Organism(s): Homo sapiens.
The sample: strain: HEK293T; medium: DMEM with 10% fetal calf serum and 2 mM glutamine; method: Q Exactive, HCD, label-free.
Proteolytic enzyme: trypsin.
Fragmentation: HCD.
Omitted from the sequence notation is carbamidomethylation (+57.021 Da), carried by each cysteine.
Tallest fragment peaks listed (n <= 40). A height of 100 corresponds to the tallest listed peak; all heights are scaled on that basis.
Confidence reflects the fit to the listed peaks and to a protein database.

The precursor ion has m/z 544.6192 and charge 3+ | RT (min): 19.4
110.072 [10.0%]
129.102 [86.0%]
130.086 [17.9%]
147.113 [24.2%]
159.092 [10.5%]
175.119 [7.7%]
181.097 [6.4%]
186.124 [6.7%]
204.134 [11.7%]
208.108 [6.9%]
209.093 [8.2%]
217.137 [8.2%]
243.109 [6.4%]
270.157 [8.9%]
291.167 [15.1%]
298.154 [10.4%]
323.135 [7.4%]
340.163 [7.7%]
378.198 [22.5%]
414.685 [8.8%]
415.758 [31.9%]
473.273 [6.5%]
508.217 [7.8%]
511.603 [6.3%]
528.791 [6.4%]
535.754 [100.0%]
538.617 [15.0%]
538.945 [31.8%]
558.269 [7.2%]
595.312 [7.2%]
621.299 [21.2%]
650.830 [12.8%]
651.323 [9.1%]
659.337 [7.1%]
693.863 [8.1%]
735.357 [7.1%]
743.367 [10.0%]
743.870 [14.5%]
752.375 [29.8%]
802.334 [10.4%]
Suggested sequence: KWQDEDGKKQLEK (confidence 99%)
Modifications: none | Elemental formula: C71H114N20O24 | Matched intensity: 53% | Protein match: Large ribosomal subunit protein uL3 (RPL3, P39023) | Residues: 136-148 | Species: Homo sapiens | Neutral mass: 1630.836 Da | Stretches of unproven order: G7-E12
Matched peaks:
y1-H2O 129.10
y1-NH3 130.09
y1 147.11
imm. W 159.09
b2-NH3 298.15
y7²⁺ 415.76
y8²⁺ 473.27
y9-H2O²⁺ 528.79
p-H2O³⁺ 538.62
p-NH3³⁺ 538.95
b4 558.27
y10²⁺ 595.31
y11-NH3²⁺ 650.83
y11²⁺ 659.34
b12²⁺ 743.37
y12-NH3²⁺ 743.87
y12²⁺ 752.38
b6 802.33
Looks chimeric with: QPNQGWSSGK, 2+, precursor 544.76. Ions: y2 204.13, y3 291.17, b3 340.16, y4 378.20, y6 621.30